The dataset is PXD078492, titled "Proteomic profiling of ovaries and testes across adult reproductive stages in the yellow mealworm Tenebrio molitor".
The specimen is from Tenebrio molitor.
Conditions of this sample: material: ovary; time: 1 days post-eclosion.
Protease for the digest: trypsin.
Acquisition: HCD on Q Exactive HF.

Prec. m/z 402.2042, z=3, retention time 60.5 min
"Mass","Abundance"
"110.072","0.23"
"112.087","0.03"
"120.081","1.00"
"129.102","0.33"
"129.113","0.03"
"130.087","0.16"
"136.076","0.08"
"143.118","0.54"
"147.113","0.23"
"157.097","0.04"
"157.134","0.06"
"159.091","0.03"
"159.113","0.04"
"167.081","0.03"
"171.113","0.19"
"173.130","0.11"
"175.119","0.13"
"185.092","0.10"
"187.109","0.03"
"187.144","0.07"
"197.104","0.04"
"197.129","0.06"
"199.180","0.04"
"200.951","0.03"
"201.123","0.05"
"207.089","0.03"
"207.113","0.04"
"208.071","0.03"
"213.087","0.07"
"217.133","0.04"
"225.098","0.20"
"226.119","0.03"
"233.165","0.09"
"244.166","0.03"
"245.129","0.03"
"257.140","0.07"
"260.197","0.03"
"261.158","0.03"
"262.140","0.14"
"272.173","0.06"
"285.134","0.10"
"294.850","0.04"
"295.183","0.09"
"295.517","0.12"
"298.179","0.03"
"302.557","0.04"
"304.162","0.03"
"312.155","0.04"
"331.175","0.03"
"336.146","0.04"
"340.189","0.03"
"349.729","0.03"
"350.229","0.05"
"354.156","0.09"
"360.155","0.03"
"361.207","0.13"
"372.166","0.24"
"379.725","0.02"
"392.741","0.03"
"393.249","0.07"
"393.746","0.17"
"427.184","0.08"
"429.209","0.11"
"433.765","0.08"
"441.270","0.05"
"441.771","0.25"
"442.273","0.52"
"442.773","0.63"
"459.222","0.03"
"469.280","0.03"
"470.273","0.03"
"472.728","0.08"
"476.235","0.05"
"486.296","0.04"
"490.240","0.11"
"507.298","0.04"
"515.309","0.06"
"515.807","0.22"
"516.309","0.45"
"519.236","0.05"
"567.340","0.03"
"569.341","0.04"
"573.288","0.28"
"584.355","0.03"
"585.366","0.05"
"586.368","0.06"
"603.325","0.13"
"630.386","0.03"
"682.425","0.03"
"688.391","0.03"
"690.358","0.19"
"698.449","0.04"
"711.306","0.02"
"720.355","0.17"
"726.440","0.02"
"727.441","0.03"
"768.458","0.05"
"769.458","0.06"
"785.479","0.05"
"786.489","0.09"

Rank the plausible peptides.
1. IFSHFPDVDK | very strong

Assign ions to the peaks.
120.081 = Imm-F | 129.102 = y1-H2O | 573.288 = y5 | 372.166 = int. FSH | 147.113 = y1 | 110.072 = Imm-H | 720.355 = y6 | 130.087 = y1-NH3 | 262.140 = y2 | 361.207 = y3 | 429.209 = y7^2+ | 233.165 = a2 | 354.156 = int. FSH-H2O | 427.184 = int. PDVD | 472.728 = y8^2+ | 519.236 = int. FSHF | 476.235 = y4 | 312.155 = int. PDV | 459.222 = int. FPDV | 360.155 = int. FPD | 261.158 = b2

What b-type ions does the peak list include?
b2.